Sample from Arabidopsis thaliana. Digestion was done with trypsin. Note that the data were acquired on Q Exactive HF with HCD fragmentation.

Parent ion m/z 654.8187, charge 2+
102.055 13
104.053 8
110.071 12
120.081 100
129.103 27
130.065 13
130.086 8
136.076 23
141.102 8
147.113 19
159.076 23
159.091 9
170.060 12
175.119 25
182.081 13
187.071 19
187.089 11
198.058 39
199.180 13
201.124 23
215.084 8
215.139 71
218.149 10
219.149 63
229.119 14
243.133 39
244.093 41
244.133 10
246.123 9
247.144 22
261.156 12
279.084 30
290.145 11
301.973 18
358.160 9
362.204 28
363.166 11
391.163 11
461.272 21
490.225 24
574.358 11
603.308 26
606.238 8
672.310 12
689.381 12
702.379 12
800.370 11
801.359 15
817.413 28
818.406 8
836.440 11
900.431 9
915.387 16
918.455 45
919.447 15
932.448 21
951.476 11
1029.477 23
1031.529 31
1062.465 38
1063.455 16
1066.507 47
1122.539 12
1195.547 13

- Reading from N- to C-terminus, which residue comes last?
  Lysine, K.

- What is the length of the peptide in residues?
  Its length is 11 residues.

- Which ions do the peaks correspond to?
  imm E 102.055, imm F 120.081, y1-H2O 129.103, y1-NH3 130.086, y1 147.113, a2 215.139, b2 243.133, y2-NH3 244.133, y2 261.156, b3 358.160, y3 362.204, y4 461.272, y5 574.358, y6 689.381, y7 836.440, y8 951.476, y9 1066.507, y10 1195.547

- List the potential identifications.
  LEDDFDIVTNK
Confidence in the match: 99%
Probable co-eluting peptide: DAGFTDVIAEDR/2 at m/z 654.81, with y1 175.119, b2 187.071, b3 244.093, y2 290.145, b4 391.163, y4 490.225, y5 603.308, y6 702.379, y8 918.455, y10 1122.539